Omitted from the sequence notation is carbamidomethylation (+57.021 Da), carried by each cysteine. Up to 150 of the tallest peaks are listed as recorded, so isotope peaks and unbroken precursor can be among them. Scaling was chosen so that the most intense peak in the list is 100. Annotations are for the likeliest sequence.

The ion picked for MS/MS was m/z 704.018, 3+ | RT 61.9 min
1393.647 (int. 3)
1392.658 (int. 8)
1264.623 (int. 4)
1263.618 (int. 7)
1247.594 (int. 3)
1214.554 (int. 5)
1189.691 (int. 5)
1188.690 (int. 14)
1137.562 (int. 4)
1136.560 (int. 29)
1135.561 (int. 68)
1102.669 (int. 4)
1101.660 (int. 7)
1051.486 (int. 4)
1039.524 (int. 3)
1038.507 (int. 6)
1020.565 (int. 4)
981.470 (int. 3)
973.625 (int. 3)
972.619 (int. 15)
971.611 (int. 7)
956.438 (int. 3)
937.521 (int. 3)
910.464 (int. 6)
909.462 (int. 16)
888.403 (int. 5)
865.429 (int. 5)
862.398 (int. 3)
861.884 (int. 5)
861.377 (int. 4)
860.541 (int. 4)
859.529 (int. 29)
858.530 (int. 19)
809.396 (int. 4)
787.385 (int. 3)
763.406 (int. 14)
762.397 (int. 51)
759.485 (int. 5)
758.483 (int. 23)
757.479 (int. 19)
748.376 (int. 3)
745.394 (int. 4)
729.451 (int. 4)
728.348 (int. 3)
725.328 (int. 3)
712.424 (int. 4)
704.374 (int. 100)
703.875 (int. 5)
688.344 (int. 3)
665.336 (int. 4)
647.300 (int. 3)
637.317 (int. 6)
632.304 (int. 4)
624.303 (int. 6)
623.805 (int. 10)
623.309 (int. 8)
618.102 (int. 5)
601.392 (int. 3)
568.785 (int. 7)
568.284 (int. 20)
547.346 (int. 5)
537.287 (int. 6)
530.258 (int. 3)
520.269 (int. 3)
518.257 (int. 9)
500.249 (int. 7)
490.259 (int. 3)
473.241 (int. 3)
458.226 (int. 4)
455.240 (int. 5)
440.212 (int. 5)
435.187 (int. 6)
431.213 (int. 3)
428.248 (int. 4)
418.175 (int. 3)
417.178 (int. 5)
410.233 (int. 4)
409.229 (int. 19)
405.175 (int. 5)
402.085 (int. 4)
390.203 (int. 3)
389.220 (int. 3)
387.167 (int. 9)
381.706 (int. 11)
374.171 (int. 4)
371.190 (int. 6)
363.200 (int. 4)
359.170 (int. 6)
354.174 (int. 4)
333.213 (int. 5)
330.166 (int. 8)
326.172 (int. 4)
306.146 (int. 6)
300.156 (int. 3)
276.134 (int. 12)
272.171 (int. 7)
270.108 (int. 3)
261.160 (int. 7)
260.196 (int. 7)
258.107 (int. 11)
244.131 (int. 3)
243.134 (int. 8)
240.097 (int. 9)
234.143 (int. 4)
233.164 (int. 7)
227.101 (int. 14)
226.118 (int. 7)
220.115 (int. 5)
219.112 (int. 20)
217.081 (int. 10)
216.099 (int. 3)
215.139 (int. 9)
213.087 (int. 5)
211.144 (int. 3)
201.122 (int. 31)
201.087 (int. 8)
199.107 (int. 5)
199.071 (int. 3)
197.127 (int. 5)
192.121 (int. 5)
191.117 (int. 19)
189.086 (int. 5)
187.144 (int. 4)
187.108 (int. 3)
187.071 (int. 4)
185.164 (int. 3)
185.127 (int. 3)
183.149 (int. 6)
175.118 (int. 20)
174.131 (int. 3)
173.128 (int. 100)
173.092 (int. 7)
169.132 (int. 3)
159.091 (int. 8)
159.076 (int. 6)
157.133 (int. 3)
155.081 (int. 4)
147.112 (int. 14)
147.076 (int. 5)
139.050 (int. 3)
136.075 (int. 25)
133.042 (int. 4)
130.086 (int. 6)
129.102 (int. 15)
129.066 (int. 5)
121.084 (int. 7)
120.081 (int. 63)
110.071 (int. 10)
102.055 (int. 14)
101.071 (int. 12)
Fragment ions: 101.07 (immonium Q) | 102.06 (immonium E) | 110.07 (immonium H) | 120.08 (immonium F) | 121.08 (immonium F iso1) | 129.07 (GA internal) | 159.08 (EG-CO internal) | 173.13 (a2+) | 174.13 (a2+ iso1) | 175.12 (y1+) | 187.07 (EG internal) | 199.11 (PE-CO internal) | 201.12 (b2+) | 215.14 (LE-CO internal) | 226.12 (QP internal) | 227.10 (PE internal) | 233.16 (FL-CO internal) | 240.10 (EQ-H2O internal) | 243.13 (LE internal) | 258.11 (EQ internal) | 261.16 (FL internal) | 276.13 (GAF internal) | 300.16 (LEG internal) | 330.17 (b3+) | 354.17 (PQQ internal) | 371.19 (LEQ internal) | 374.17 (PEF internal) | 381.71 (y6++) | 389.22 (GAFL internal) | 390.20 (FLE internal) | 405.18 (EGAF internal) | 409.23 (y3+) | 410.23 (y3+ iso1) | 440.21 (b5-H2O+) | 455.24 (y7++) | 458.23 (b5+) | 518.26 (FLEQ internal) | 537.29 (y4+) | 568.28 (y9++) | 568.79 (y9++ iso1) | 623.31 (y10-H2O++) | 623.81 (y10-NH3++) | 624.30 (y10-NH3++ iso1) | 637.32 (y16+++) | 762.40 (y6+) | 763.41 (y6+ iso1) | 909.46 (y7+) | 910.46 (y7+ iso1) | 1038.51 (y8+) | 1039.52 (y8+ iso1) | 1135.56 (y9+) | 1136.56 (y9+ iso1) | 1137.56 (y9+ iso2) | 1263.62 (y10+) | 1264.62 (y10+ iso1) | 1392.66 (y11+) | 1393.65 (y11+ iso1)
ID: SLEGAFLEQPEFPQQPHR 99%
Mods: none
Molecular formula: C95H140N26O29
Theoretical neutral mass: 2109.0280 Da
Matched intensity: 53%
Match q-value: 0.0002
Probable co-eluting peptide: FASEITPITISVK, charge 2, m/z 703.40; its peaks: 147.11 (y1+) | 219.11 (b2+) | 306.15 (b3+) | 333.21 (y3+) | 435.19 (b4+) | 547.35 (y5+) | 757.48 (y7+) | 858.53 (y8+) | 971.61 (y9+)

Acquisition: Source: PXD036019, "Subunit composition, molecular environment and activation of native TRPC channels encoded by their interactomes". The study covers Mus musculus and Rattus norvegicus. The sample: material: brain plasma membrane-enriched fraction; genotype: TRPC1 knockout; treatment: affinity purification with anti-TRPC1 antibodies (1A+1B); extract: solubilised in ComplexioLyte CL-91. Digest: trypsin.